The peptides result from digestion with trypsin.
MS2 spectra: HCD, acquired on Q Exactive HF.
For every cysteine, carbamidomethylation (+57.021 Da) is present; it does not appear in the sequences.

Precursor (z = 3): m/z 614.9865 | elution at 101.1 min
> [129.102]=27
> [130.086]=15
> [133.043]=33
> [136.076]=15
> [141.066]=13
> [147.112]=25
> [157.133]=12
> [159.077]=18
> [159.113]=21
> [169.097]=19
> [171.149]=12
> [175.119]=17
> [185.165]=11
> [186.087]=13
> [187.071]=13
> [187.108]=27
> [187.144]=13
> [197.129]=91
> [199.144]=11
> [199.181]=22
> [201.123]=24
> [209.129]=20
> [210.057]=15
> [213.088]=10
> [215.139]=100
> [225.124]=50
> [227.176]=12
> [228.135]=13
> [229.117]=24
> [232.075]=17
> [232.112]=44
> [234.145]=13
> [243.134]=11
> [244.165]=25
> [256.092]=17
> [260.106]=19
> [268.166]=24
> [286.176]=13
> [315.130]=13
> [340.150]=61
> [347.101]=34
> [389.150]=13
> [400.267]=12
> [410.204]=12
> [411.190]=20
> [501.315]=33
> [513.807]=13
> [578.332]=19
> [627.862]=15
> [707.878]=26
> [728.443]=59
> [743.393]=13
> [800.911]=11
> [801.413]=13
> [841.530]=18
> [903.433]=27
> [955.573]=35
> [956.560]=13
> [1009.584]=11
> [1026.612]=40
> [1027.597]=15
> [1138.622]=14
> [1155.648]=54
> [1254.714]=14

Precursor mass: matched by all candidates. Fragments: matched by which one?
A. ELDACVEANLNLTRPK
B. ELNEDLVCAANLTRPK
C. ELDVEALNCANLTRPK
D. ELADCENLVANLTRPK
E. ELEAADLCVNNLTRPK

Option A, ELDACVEANLNLTRPK. b and y ions matched: 17 for A, 7 for B, 8 for C, 10 for D and 7 for E.

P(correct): 99%
Explained peaks: y1-H2O (129.102), y1-NH3 (130.086), C(cam) immonium (133.043), y1 (147.112), int(DA-CO) (159.077), int(AN) (186.087), int(DA) (187.071), int(LD-CO) (201.123), a2 (215.139), b2-H2O (225.124), int(NL) (228.135), int(LD) (229.117), int(AC) (232.075), int(CV-CO) (232.112), b2 (243.134), y2 (244.165), int(CV) (260.106), int(EAN) (315.130), b3-H2O (340.150), int(DAC) (347.101), int(CVE) (389.150), y3 (400.267), b4-H2O (411.190), y4 (501.315), y9^2 (513.807), y10^2 (578.332), y11^2 (627.862), y12^2 (707.878), y6 (728.443), y13^2 (743.393), y14^2 (800.911), y14^2 iso1 (801.413), y7 (841.530), y8 (955.573), y9-NH3 (1009.584), y9 (1026.612), y10-NH3 (1138.622), y10 (1155.648), y11 (1254.714)